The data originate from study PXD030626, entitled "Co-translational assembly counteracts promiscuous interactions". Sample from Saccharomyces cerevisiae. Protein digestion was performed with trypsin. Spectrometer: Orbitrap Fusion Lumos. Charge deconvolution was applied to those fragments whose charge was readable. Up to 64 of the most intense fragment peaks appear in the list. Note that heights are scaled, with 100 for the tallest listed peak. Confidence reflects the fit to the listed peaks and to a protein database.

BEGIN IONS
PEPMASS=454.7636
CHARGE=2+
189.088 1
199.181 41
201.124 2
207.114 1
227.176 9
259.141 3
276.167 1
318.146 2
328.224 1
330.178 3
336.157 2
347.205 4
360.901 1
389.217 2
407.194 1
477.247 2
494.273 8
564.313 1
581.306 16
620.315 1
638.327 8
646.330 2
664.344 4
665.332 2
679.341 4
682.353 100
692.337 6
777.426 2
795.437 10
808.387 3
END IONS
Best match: LITSFATR
Probability correct: 99%
Modified residues: none; Theoretical neutral mass: 907.5127 Da; Intensity explained: 88%; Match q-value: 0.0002; Source protein: Coatomer subunit gamma (SEC21, P32074); Location: 286-293; Order not shown by the fragments: T7-R8
Annotated peaks: [(682.353, "y6"), (199.181, "a2"), (581.306, "y5"), (795.437, "y7"), (227.176, "b2"), (494.273, "y4"), (347.205, "y3"), (664.344, "y6-H2O"), (259.141, "y2-NH3"), (330.178, "y3-NH3"), (318.146, "int. TSF-H2O"), (477.247, "y4-NH3"), (777.426, "y7-H2O"), (336.157, "int. TSF"), (665.332, "y6-NH3"), (389.217, "y7-H2O++"), (407.194, "int. TSFA"), (328.224, "b3"), (276.167, "y2"), (189.088, "int. TS")]